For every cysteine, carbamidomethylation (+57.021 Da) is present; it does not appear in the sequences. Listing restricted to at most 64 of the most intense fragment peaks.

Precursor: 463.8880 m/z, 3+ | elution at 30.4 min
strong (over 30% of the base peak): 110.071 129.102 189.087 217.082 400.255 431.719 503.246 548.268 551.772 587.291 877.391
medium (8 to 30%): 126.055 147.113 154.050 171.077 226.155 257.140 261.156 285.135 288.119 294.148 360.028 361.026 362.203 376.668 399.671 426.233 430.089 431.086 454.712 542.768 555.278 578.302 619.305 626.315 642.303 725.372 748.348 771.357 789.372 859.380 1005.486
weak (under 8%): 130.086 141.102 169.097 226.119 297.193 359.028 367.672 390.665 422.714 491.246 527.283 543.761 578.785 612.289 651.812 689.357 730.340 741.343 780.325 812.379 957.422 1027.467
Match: SEAPKEEAGETNK [99%]
Matched intensity: 66% | Bond coverage: 12 of 12 | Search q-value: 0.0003 | Organism: Saccharomyces cerevisiae | Neutral mass: 1388.642 Da | Order taken from the database: none
Fragment assignments: 551.772: y10 2+, 587.291: y11 2+, 189.087: a2, 217.082: b2, 877.391: y8, 548.268: y5, 129.102: y1-H2O, 503.246: y9 2+, 226.155: int(PK), 619.305: y6, 642.303: b6, 748.348: y7, 1005.486: y9, 362.203: y3, 257.140: b5 2+, 555.278: int(PKEEA), 542.768: y10-H2O 2+, 147.113: y1, 859.380: y8-H2O, 771.357: b7, 288.119: b3, 261.156: y2, 426.233: int(EAPK), 130.086: y1-NH3, 141.102: int(AP-CO), 297.193: int(APK), 491.246: y4, 169.097: int(AP), 651.812: y12 2+, 730.340: y7-H2O

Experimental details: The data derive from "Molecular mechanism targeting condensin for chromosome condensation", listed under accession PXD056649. The biological material was derived from Saccharomyces cerevisiae. Sample details: material: recombinant full-length Sgo1 with condensin holo-complex; treatment: BS3 crosslinking; extract: gel band, GluC then trypsin digest. Digestion of the proteins employed trypsin. The instrument was Orbitrap Fusion Lumos.